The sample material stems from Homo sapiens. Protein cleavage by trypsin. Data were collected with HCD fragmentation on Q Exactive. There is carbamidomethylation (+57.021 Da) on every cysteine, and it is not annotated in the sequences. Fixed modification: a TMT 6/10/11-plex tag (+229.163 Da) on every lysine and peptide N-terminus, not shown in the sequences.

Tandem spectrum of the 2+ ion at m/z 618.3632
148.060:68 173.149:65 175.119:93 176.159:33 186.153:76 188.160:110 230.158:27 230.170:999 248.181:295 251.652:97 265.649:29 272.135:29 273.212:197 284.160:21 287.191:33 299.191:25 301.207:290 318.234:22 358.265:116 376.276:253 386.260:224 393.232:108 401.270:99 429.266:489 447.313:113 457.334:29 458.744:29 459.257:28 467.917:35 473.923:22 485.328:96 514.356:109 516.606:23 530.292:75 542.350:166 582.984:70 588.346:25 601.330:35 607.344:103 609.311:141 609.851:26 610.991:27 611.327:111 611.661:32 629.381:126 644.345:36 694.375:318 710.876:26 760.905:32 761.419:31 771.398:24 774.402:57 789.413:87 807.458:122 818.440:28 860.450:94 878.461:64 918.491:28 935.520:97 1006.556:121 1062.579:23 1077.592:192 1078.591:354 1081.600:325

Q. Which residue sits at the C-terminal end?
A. K, that is, lysine.

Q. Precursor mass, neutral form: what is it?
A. 1234.712 Da, where the mass equals 2 times (m/z − 1.00728).

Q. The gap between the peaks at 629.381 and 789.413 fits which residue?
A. The separation is 160.032, consistent with cysteine (C) with carbamidomethylation at residue mass 160.031.

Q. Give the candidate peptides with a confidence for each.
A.
- AQISCAK	0.99

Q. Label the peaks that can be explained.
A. y1 +K (376.276); y2 +A (447.313); y3 +C (607.344); y4 +S (694.375); y5 +I (807.458); y6 +Q (935.520); b1 +A (301.207); b2 +Q (429.266); b3 +I (542.350); b4 +S (629.381); b5 +C (789.413); b6 +A (860.450); y1-H2O (358.265); y6-NH3 (918.491); y6-H2O 2+ (459.257); b5-H2O (771.398); a1 (273.212); a2 (401.270); a3 (514.356); a5 (761.419); precursor-NH3 2+ (609.851); intact tag (230.170)

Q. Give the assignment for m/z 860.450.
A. The peak at m/z 860.450 belongs to b6, i.e. the first 6 residues (AQISCA), charge 1+.

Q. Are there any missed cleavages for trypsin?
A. No missed sites.

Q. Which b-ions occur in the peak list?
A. b1, b2, b3, b4, b5 and b6.